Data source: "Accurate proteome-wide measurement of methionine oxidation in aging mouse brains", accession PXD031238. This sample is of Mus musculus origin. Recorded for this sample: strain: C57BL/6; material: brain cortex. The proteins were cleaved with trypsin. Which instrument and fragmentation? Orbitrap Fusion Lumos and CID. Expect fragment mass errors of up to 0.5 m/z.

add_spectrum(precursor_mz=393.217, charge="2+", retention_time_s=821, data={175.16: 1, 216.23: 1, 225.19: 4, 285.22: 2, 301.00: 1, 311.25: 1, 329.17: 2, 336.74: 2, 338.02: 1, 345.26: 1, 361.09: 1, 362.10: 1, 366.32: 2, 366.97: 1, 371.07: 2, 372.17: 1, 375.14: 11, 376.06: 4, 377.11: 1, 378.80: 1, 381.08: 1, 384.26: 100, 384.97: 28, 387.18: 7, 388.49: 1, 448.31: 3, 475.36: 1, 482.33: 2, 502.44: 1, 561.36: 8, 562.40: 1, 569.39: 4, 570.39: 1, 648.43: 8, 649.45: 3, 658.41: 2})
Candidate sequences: {"HSIATTR": 0.85, "HSSSLVR": 0.10}
Modifications: none
Elemental formula: C32H56N12O11
Calculated monoisotopic mass: 784.4192 Da
Intensity explained: 72%
Cleavages seen: 3 of 6
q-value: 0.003
Protein match: SANT and BTB domain regulator of class switch recombination (Sanbr, Q68FF0)
Residues: 115-121
Observed mass: 784.419 Da
Order not fixed by the main ion series: A4-R7
Peak labels for the leading candidate: 225.19 -> b2, 384.26 -> prec-H2O²⁺, 384.97 -> prec-NH3²⁺, 448.31 -> y4, 561.36 -> y5, 562.40 -> y5 iso1, 648.43 -> y6, 649.45 -> y6 iso1